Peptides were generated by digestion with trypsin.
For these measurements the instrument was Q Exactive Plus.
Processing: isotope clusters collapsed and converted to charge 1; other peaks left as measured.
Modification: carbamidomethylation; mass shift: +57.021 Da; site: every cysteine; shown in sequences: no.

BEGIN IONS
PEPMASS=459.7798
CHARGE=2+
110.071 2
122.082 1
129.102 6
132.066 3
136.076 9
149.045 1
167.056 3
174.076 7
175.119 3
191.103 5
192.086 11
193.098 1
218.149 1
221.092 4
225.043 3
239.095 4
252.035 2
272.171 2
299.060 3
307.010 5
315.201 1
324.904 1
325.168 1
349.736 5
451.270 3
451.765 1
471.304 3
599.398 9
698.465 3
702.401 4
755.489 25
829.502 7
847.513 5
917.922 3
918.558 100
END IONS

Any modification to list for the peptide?
None.

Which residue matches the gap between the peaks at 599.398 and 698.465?
Difference 99.067, in line with valine (V) (residue mass 99.068).

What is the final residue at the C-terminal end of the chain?
Alanine, written A.

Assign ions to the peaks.
y2 +KA = 218.149, y3 +P = 315.201, y4 +R = 471.304, y5 +K = 599.398, y6 +V = 698.465, y6(2+) = 349.736, y7 +G = 755.489, b2 +YG = 221.092, b7 = 829.502, a2 = 193.098, precursor-NH3(2+) = 451.270, Y immonium = 136.076

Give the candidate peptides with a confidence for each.
YGVKRPKA, probability 99%

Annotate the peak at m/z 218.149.
The m/z 218.149 peak is y2, meaning the last 2 residues (KA), charge 1+.

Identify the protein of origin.
Small ribosomal subunit protein uS12 (rpsL, P0A7S5), residues 117 to 124.